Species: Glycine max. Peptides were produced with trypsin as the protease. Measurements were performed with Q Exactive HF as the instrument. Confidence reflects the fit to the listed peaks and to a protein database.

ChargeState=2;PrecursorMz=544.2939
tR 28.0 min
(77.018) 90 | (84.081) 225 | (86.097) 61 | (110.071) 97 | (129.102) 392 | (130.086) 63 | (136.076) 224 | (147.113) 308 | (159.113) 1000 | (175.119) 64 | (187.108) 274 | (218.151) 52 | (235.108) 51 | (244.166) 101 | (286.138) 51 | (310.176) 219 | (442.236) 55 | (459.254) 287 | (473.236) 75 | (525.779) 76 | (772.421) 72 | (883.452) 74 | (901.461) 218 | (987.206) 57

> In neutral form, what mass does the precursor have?
Multiplying (m/z − 1.00728) by 2 gives a neutral mass of 1086.573 Da.

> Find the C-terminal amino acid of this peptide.
The residue is lysine (K).

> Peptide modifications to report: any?
None.

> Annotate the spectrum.
m/z 147.113: y1 +K
m/z 218.151: y2 +A
m/z 459.254: y5 +PSG
m/z 772.421: y8 +ANK
m/z 901.461: y9 +E
m/z 187.108: b2 +SV
m/z 129.102: y1-H2O
m/z 130.086: y1-NH3
m/z 442.236: y5-NH3
m/z 883.452: y9-H2O
m/z 159.113: a2
m/z 84.081: Imm-K-NH3

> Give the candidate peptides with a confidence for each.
{"SVEANKPSGAK": "90%"}

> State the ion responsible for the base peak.
That peak, m/z 159.113, is a2: the first 2 residues (SV), charge 1+, minus CO.

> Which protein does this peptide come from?
Ribosomal protein (LOC100808549, I1L5L1), residues 303 to 313 (not unique: other genes encoding it, 1).